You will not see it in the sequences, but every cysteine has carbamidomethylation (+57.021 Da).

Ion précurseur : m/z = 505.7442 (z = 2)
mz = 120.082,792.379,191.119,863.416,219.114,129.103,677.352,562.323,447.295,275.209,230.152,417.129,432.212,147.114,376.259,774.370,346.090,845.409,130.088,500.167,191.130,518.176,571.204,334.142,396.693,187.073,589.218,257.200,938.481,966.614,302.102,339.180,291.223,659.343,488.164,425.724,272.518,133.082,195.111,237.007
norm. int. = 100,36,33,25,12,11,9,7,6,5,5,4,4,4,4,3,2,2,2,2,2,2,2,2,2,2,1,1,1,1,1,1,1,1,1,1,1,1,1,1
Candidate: FADDDATKK (confidence 99%)
Calculated monoisotopic mass: 1009.4716 Da
Precursor error: +2.2 ppm
Intensity explained: 94%
Source protein: Uncharacterized protein LOC113496134 (LOC113496134, A0A7E5VRY9)
Protein positions: 170-178
Species: Trichoplusia ni
Observed mass: 1009.474 Da
Assignments:
147.114 → y1
275.209 → y2
376.259 → y3
447.295 → y4
562.323 → y5
677.352 → y6
339.180 → y6^2
792.379 → y7
396.693 → y7^2
863.416 → y8
432.212 → y8^2
219.114 → b2
334.142 → b3
129.103 → y1-H2O
130.088 → y1-NH3
257.200 → y2-H2O
659.343 → y6-H2O
774.370 → y7-H2O
845.409 → y8-H2O
191.119 → a2
187.073 → internal-AD
230.152 → internal-TK
302.102 → internal-ADD
346.090 → internal-DDD
417.129 → internal-ADDD
120.082 → imm(F)

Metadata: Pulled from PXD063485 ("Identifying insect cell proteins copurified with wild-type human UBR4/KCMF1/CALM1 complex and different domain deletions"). This sample is of Trichoplusia ni origin. Conditions of this sample: strain: High Five cells; material: purified recombinant human UBR4/KCMF1/CALM1 complex with copurified insect proteins; extract: HisTrap affinity and size-exclusion purification. The peptides come from proteins digested with trypsin. Instrument = Orbitrap Exploris 480; fragmentation = HCD.